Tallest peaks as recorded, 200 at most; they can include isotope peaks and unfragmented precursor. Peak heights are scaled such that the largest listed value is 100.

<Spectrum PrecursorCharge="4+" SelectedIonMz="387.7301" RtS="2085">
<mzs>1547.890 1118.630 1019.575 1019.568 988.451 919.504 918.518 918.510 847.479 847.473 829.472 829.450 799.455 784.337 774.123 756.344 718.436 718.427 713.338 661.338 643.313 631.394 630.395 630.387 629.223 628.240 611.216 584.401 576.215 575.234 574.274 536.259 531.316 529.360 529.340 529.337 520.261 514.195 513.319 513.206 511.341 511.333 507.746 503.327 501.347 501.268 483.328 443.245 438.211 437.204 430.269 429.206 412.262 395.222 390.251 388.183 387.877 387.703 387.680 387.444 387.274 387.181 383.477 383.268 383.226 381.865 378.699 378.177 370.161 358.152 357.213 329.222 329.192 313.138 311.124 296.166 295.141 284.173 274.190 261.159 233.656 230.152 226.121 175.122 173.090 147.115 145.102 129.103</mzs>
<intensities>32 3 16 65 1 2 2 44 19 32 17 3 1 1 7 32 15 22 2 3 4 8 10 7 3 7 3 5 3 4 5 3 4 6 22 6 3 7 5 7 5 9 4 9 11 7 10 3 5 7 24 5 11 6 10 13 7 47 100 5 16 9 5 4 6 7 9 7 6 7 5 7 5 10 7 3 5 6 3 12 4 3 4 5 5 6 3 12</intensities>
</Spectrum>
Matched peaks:
y1+ 175.122
y3+ 390.251
y4+ 503.327
y6+ 718.427
y7+ 847.473
y8+ 918.510
y9+ 1019.568
y10+ 1118.630
b2+ 230.152
b3+ 329.222
b4+ 430.269
b5+ 529.337
b6+ 630.387
y7-H2O+ 829.450
y9-H2O++ 501.268
b4-H2O+ 412.262
b5-H2O+ 511.333
a5+ 501.347
precursor-H2O++++ 383.226
precursor-NH3++++ 383.477
precursor+ 1547.890
Interpretation: TKVTVTAESQLSKR (confidence 99%)
PTMs: none
Molecular formula: C65H118N20O23
Matched intensity: 35%
Bond coverage: 10 of 13
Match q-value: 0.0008
Protein match: Large ribosomal subunit protein eL22 (CHLRE_07g357850v5, A8JI94)
Species: Chlamydomonas reinhardtii
Observed mass: 1546.891 Da

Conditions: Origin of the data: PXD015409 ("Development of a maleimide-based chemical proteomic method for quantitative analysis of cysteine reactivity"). Source organism: Chlamydomonas reinhardtii. Sample conditions: strain: CC-2895 6145c mt-; genotype: wild type; material: cells; medium: Tris-acetate-phosphate (TAP); time: mid-log phase; treatment: N-propargylmaleimide labelling. The sample was digested using trypsin. Spectra from TripleTOF 5600.